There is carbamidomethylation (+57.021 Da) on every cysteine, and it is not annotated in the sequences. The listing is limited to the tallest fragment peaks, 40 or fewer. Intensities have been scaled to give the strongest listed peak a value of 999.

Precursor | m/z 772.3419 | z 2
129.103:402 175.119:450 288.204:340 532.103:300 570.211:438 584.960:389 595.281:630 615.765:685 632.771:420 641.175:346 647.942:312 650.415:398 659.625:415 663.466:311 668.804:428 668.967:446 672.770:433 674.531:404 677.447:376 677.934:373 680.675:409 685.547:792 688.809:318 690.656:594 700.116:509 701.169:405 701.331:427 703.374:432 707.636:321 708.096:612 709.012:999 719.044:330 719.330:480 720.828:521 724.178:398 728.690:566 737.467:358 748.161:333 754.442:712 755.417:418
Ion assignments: y5+ (595.281)
Best candidate: NNEQDYGKPLDNH
Match probability: 60%
Observed mass: 1542.669 Da

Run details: The enzyme used for digestion was trypsin. Run on LTQ Orbitrap Elite, fragmented with HCD.